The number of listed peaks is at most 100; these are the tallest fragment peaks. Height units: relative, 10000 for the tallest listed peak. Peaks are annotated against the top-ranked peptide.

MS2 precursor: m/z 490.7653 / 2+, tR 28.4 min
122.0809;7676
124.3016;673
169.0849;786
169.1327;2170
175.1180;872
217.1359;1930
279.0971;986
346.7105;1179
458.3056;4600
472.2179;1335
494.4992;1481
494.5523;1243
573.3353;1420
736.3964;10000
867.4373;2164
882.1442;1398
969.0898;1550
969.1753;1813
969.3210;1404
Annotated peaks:
175.1180 → y1
217.1359 → a2
279.0971 → int. YD
458.3056 → y4
573.3353 → y5
736.3964 → y6
867.4373 → y7
Top candidate: IMYDILGR (confidence 99%)
Monoisotopic mass: 979.5161 Da | Bond coverage: 5 of 7 | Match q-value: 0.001 | Protein: 40S ribosomal protein S4 (SS50377_14455, V6LN06) | Location: 101-108 | Species: Spironucleus salmonicida | Measured neutral mass: 979.516 Da | Residues the ladder does not order: I5-G7

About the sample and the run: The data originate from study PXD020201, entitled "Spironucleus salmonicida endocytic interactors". Biological source: Spironucleus salmonicida. The proteins were cleaved with trypsin. Instrument of acquisition: Orbitrap Fusion Lumos.